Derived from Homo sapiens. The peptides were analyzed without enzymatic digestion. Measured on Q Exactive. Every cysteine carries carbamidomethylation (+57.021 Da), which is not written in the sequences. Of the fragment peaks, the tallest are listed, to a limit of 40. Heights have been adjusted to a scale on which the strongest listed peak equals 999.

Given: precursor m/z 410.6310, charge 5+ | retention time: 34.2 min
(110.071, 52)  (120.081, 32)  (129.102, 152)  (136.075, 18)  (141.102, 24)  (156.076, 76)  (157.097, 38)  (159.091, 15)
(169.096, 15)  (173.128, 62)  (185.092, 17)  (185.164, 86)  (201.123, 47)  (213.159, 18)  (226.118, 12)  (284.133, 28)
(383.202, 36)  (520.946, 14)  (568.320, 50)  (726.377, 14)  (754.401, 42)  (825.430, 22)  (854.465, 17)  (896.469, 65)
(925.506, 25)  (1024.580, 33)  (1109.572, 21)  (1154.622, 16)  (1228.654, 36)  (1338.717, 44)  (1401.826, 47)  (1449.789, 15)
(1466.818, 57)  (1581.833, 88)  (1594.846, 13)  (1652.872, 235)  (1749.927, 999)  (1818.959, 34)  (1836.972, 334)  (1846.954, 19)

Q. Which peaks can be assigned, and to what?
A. 156.076 is y1 +H | 284.133 is y3 +GA | 383.202 is y4 +V | 568.320 is y6 +GK | 754.401 is y7 +W | 825.430 is y8 +A | 896.469 is y9 +A | 1024.580 is y10 +K | 1338.717 is y13 +TNV | 1466.818 is y14 +K | 1581.833 is y15 +D | 1652.872 is y16 +A | 1749.927 is y17 +P | 1836.972 is y18 +S | 213.159 is b2 +VL | 1449.789 is y14-NH3 | 1818.959 is y18-H2O | 185.164 is a2 | 129.102 is internal VG-CO | 141.102 is internal PA-CO | 157.097 is internal VG | 169.096 is internal PA | 173.128 is internal LS-CO | 185.092 is internal SP | 201.123 is internal LS | 110.071 is H immonium | 159.091 is W immonium

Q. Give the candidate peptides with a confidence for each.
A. VLSPADKTNVKAAWGKVGAH (prob. 99%)